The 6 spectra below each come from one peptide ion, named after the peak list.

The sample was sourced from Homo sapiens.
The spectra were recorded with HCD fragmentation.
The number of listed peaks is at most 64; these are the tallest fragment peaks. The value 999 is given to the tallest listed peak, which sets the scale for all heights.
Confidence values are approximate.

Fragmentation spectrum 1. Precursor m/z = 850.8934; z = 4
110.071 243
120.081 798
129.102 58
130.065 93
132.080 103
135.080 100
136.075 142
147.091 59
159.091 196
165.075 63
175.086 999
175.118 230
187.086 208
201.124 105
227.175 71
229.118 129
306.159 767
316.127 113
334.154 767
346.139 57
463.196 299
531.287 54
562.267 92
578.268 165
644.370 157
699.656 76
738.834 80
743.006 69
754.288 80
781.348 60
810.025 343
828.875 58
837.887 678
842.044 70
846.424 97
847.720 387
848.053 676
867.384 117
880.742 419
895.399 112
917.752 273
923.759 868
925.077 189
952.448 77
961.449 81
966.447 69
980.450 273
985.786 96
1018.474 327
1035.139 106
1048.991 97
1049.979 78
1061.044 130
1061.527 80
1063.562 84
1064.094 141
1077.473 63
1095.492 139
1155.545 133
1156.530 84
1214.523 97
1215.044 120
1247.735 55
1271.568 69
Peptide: [Acetyl]-GAKFWEVISDEHGIDPTGTYHGDSDLQLDR
Reliability: fairly high, 90%
Not ruled out: nothing close
Labelled peaks: immonium H = 110.071 | immonium F = 120.081 | immonium Y = 136.075 | immonium W = 159.091 | y1 = 175.118 | int(IS) = 201.124 | int(EV) = 229.118 | int(FW-CO) = 306.159 | int(WE) = 316.127 | int(FW) = 334.154 | int(FWE) = 463.196 | y4 = 531.287 | int(FWEV) = 562.267 | y10²⁺ = 578.268 | y5 = 644.370 | y19³⁺ = 699.656 | y13²⁺ = 738.834 | y22³⁺ = 810.025 | y15-H2O²⁺ = 828.875 | y15²⁺ = 837.887 | y7 = 846.424 | y23³⁺ = 847.720 | y23³⁺ 13C = 848.053 | y24³⁺ = 880.742 | y16²⁺ = 895.399 | y25³⁺ = 923.759 | y8 = 961.449 | y18²⁺ = 980.450 | y26³⁺ = 985.786 | y9 = 1018.474 | y19²⁺ = 1048.991 | y10 = 1155.545 | y22²⁺ = 1214.523

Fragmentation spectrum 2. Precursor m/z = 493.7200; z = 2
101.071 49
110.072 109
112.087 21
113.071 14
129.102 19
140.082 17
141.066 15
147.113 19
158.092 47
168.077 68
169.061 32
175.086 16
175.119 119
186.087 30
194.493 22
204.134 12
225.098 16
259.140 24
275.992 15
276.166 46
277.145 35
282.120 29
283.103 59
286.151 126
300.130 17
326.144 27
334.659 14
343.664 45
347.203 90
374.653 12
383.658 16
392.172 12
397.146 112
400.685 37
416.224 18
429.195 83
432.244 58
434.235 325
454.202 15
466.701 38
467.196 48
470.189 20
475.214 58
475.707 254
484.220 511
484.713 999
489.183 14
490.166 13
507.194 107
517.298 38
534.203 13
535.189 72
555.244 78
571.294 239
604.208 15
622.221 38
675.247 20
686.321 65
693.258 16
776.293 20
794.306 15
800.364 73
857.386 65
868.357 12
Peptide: QGNDHSATR via the M+1 peak
Reliability: fairly high, 90%
Not ruled out: nothing close
Labelled peaks: a1 = 101.071 | immonium H = 110.072 | immonium R-NH3 = 112.087 | a2 = 158.092 | b2-H2O = 168.077 | b2-NH3 = 169.061 | y1 = 175.119 | b2 = 186.087 | int(HS) = 225.098 | y2-NH3 = 259.140 | y2 = 276.166 | y5-H2O²⁺ = 277.145 | b3-H2O = 282.120 | b3-NH3 = 283.103 | y5²⁺ = 286.151 | b3 = 300.130 | y6-H2O²⁺ = 334.659 | y6²⁺ = 343.664 | y3 = 347.203 | y7-NH3²⁺ = 392.172 | b4-H2O = 397.146 | y7²⁺ = 400.685 | y4-H2O = 416.224 | y8²⁺ = 429.195 | y4 = 434.235 | p-H2O²⁺ = 484.220 | p-NH3²⁺ = 484.713 | b5-H2O = 534.203 | b5-NH3 = 535.189 | y5 = 571.294 | b6-NH3 = 622.221 | y6 = 686.321 | b7-NH3 = 693.258 | b8-NH3 = 794.306 | y7 = 800.364 | y8 = 857.386

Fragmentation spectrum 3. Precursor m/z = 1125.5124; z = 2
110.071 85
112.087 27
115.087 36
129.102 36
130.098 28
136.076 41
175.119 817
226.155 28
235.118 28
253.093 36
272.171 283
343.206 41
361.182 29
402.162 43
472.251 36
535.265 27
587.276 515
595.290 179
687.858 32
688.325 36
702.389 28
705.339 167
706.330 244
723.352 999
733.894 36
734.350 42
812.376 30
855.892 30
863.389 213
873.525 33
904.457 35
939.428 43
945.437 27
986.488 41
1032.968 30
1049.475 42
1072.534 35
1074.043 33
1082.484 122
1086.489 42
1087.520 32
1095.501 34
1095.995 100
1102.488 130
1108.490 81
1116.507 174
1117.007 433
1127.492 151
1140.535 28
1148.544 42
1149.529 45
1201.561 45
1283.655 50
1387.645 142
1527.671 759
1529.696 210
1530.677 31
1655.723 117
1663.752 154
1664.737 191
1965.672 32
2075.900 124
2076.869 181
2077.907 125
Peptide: VSREDFEWVYTDQPHADR
Reliability: high, 99%
Not ruled out: nothing close
Labelled peaks: immonium H = 110.071 | immonium R-NH3 = 112.087 | immonium Y = 136.076 | y1 = 175.119 | int(PH) = 235.118 | b3 = 343.206 | y3 = 361.182 | b4 = 472.251 | b5 = 587.276 | y5 = 595.290 | y6-H2O = 705.339 | y6-NH3 = 706.330 | y6 = 723.352 | b6 = 734.350 | b7 = 863.389 | y8 = 939.428 | b15²⁺ = 945.437 | b8 = 1049.475 | y9 = 1102.488 | p-H2O²⁺ = 1116.507 | p-NH3²⁺ = 1117.007 | b9 = 1148.544 | y10 = 1201.561 | y11 = 1387.645 | b12 = 1527.671 | b13 = 1655.723 | y13 = 1663.752 | b17 = 2075.900

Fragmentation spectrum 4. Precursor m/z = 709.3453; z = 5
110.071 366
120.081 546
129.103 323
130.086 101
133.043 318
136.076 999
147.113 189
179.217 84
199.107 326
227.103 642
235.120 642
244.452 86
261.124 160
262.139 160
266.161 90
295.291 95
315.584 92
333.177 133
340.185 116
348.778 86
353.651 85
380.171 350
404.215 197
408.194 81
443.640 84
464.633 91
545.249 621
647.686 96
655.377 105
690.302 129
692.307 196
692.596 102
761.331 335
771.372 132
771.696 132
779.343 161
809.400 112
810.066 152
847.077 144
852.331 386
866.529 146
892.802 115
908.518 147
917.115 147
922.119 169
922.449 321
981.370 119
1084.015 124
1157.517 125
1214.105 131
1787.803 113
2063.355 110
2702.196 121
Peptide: HPYFYAPELLFFAKRYKAAFTEC[Carbamidomethyl]C[Carbamidomethyl]QAADK
Reliability: fairly high, 90%
Not ruled out: nothing close
Labelled peaks: immonium H = 110.071 | immonium F = 120.081 | y1-H2O = 129.103 | y1-NH3 = 130.086 | immonium C(cam) = 133.043 | immonium Y = 136.076 | y1 = 147.113 | int(PE-CO) = 199.107 | int(PE) = 227.103 | b2 = 235.120 | int(PY) = 261.124 | y2 = 262.139 | y3 = 333.177 | int(PEL) = 340.185 | b3-H2O = 380.171 | y4 = 404.215 | int(PYF) = 408.194 | b4 = 545.249 | b5-H2O = 690.302 | y6 = 692.307 | b6-H2O = 761.331 | y19³⁺ = 771.372 | b6 = 779.343 | y7 = 852.331 | y23³⁺ = 922.119 | y23³⁺ 13C = 922.449 | y8 = 981.370

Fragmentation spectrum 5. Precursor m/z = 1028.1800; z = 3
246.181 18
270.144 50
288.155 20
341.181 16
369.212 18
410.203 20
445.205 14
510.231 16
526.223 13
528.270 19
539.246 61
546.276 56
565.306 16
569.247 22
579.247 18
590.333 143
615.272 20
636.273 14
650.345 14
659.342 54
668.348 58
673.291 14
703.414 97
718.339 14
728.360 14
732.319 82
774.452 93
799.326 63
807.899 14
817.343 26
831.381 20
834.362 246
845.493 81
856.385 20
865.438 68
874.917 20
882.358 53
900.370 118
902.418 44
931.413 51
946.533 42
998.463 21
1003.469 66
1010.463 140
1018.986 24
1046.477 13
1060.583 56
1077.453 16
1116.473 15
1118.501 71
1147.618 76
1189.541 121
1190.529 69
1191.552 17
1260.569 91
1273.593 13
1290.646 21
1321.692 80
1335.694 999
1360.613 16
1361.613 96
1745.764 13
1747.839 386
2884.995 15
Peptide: SVDTSKNQFSLKLSSVTAADTAVYYC[Carbamidomethyl]AR
Reliability: fairly high, 85%
Not ruled out: nothing close
Labelled peaks: int(LSS-H2O) = 270.144 | int(LSS) = 288.155 | b10-NH3²⁺ = 539.246 | y4 = 569.247 | b12-H2O²⁺ = 659.342 | b12²⁺ = 668.348 | y5 = 732.319 | y6 = 831.381 | y7 = 902.418 | y8 = 1003.469 | y9 = 1118.501 | y10 = 1189.541 | y11 = 1260.569 | b12 = 1335.694 | y12 = 1361.613 | y16 = 1747.839

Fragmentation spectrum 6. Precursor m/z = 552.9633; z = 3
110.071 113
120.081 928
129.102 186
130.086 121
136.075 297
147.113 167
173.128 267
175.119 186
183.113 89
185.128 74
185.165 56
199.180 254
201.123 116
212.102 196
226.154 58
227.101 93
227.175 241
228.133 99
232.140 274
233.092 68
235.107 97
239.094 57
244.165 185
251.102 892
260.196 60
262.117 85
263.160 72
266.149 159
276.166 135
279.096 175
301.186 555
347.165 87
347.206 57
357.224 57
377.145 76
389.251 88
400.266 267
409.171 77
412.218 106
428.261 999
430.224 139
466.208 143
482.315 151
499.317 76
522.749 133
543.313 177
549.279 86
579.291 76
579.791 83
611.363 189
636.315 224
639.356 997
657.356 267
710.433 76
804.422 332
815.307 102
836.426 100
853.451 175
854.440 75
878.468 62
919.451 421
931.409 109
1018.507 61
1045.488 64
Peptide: RISAPNVDFNLEGPK
Reliability: high, 99%
Not ruled out: nothing close
Labelled peaks: immonium F = 120.081 | y1-H2O = 129.102 | y1-NH3 = 130.086 | y1 = 147.113 | int(IS-CO) = 173.128 | int(IS-H2O) = 183.113 | int(IS) = 201.123 | int(PN) = 212.102 | y2-H2O = 226.154 | int(NL) = 228.133 | y2 = 244.165 | int(FN) = 262.117 | b5²⁺ = 263.160 | y3 = 301.186 | b3 = 357.224 | int(DFN) = 377.145 | a4 = 400.266 | y4-H2O = 412.218 | b4 = 428.261 | y4 = 430.224 | y5 = 543.313 | a6 = 611.363 | b6 = 639.356 | y6 = 657.356 | y7 = 804.422 | b8-NH3 = 836.426 | b8 = 853.451 | y8 = 919.451